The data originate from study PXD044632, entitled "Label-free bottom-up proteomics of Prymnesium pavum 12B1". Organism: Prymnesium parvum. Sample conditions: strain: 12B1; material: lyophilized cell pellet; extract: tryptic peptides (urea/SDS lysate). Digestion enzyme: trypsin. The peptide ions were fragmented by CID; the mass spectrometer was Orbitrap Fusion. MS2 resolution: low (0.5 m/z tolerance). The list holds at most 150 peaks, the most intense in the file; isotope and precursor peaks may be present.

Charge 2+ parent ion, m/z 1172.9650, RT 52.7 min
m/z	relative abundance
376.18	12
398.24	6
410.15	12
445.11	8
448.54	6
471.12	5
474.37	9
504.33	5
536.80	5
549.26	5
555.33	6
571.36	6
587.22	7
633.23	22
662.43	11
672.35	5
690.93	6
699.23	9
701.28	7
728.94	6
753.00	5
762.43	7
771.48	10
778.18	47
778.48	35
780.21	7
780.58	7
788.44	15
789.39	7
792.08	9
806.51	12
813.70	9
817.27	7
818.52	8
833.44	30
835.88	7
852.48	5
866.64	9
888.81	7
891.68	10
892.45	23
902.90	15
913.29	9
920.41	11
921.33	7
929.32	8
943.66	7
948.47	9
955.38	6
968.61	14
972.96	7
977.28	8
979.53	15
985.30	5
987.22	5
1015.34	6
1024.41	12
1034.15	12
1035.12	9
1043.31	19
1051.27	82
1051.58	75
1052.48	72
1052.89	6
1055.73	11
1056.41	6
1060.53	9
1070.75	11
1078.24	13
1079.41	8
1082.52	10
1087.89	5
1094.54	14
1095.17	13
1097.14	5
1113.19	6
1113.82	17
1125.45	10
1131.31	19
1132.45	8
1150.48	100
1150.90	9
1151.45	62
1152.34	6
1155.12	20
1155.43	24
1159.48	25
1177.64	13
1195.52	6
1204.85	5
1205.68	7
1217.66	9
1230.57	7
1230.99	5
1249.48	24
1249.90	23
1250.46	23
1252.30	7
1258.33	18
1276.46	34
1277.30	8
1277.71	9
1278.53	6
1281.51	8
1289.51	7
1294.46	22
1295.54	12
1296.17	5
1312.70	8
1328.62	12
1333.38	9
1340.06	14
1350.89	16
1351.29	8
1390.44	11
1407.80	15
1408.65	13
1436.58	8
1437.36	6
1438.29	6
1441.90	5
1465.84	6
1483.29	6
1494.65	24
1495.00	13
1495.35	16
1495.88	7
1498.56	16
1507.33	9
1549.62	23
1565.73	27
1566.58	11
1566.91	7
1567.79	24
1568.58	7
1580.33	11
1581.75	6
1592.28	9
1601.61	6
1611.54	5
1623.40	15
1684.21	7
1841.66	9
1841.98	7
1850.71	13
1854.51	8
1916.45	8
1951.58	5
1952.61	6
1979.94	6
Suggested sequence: EC[+57.0215]SNC[+57.0215]EASGTVVC[+57.0215]INC[+57.0215]QGSGR
Match probability: 99%
Modified residues: carbamidomethylation on C2, carbamidomethylation on C5, carbamidomethylation on C13 and carbamidomethylation on C16
Elemental formula: C87H145N31O37S4
Share of listed intensity explained: 29%
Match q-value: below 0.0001
Protein's organism: Prymnesium parvum
Neutral mass: 2343.915 Da
Stretches of unproven order: E1-E6, G9-T10, C13-I14, N15-C16, G18-R21
Matched peaks: 376.18 (y4), 504.33 (y5), 633.23 (b5-H2O), 778.18 (y7), 780.21 (b6), 920.41 (b8-H2O), 977.28 (b9-H2O), 1051.27 (y9), 1078.24 (b10-H2O), 1079.41 (b10-H2O isotope), 1150.48 (y10), 1195.52 (b11), 1249.48 (y11), 1276.46 (b12-H2O), 1277.30 (b12-H2O isotope), 1294.46 (b12), 1295.54 (b12 isotope), 1407.80 (y13), 1408.65 (y13 isotope), 1436.58 (b13-H2O), 1494.65 (y14), 1549.62 (b14-H2O), 1565.73 (y15), 1566.58 (y15 isotope), 1567.79 (b14), 1841.66 (b16)